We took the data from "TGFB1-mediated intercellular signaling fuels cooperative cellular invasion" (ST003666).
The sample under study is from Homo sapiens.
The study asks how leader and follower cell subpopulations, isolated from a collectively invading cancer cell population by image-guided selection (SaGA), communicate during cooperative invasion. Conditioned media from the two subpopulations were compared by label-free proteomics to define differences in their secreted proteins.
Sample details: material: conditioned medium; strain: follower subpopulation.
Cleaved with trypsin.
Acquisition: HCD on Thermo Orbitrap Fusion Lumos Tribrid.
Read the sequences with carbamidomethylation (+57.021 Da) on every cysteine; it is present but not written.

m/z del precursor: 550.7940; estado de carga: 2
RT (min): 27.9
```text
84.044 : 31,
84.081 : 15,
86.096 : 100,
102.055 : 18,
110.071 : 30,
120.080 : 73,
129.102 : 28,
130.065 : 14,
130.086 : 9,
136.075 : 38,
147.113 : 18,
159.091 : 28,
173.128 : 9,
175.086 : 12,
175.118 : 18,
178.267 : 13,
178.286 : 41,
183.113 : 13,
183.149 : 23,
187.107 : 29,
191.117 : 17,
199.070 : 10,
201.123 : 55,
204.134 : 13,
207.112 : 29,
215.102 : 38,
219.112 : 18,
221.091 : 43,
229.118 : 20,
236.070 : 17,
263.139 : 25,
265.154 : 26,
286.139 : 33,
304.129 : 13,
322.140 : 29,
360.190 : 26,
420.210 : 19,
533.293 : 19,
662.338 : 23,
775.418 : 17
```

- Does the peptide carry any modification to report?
  The answer is no.

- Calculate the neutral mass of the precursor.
  That works out to 1099.573 Da: (m/z − 1.00728) × 2.

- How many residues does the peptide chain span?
  Its length is 10 residues.

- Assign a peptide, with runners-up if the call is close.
  LDPLELSEGK (0.99)

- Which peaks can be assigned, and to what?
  [(84.044, "immonium E-H2O"), (84.081, "immonium K-NH3"), (86.096, "immonium L/I"), (102.055, "immonium E"), (129.102, "y1-H2O"), (130.086, "y1-NH3"), (147.113, "y1"), (187.107, "y2-NH3"), (201.123, "a2"), (204.134, "y2"), (229.118, "b2"), (420.210, "y4"), (533.293, "y5"), (662.338, "y6"), (775.418, "y7")]

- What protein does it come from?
  Basal cell adhesion molecule (BCAM, P50895), residues 361 to 370.

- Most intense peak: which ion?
  That's immonium L/I at m/z 86.096, in other words the immonium ion of leucine or isoleucine.

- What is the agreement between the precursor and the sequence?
  Error in ppm: -2.4 (calculated m/z 550.7953).